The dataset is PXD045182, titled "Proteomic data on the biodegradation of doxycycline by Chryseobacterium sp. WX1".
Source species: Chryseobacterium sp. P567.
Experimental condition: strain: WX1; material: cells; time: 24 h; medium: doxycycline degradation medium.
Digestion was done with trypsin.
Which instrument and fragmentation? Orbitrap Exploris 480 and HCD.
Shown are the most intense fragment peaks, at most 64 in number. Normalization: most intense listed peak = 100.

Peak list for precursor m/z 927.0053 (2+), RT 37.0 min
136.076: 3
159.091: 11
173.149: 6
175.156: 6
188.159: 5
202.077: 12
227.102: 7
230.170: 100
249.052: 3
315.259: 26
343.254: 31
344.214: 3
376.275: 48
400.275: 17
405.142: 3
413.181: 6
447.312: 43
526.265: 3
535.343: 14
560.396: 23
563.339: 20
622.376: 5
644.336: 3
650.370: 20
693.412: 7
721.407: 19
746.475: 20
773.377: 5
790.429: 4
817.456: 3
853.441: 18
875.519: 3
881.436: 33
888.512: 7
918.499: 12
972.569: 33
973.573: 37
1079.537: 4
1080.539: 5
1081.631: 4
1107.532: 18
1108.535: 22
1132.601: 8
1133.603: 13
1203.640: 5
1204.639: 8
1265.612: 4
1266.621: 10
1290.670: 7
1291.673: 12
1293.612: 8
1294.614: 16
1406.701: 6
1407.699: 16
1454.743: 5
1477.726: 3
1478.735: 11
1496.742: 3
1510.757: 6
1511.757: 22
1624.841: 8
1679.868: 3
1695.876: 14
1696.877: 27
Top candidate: (tmt)-IGYSAC(cam)PEWLAK(tmt), secure
Mods: a TMT 6/10/11-plex tag on the N-terminus, carbamidomethylation on C6 and a TMT 6/10/11-plex tag on K12
Elemental formula: C80[13C]8H135N17[15N]2O22S
Calculated mass: 1851.9959 Da
Precursor error: +0.1 ppm
Intensity explained: 73%
Precursor neutral mass: 1851.996 Da
Assigned peaks: y1 (376.275) | y2 (447.312) | y3 (560.396) | y4 (746.475) | y5 (875.519) | y6 (972.569) | y7 (1132.601) | y8 (1203.640) | y9 (1290.670) | y11 (1510.757) | b1 (343.254) | b2 (400.275) | b3 (563.339) | b4 (650.370) | b5 (721.407) | b6 (881.436) | b8 (1107.532) | b9 (1293.612) | b10 (1406.701) | b11 (1477.726) | a1 (315.259) | a3 (535.343) | a4 (622.376) | a5 (693.412) | a6 (853.441) | a8 (1079.537) | a9 (1265.612) | precursor-NH3(2+) (918.499) | int. PE (227.102) | int. PEW (413.181) | int. PEWL (526.265) | imm(Y) (136.076) | imm(W) (159.091) | intact tag (230.170) | y6 isotope (973.573) | b8 isotope (1108.535)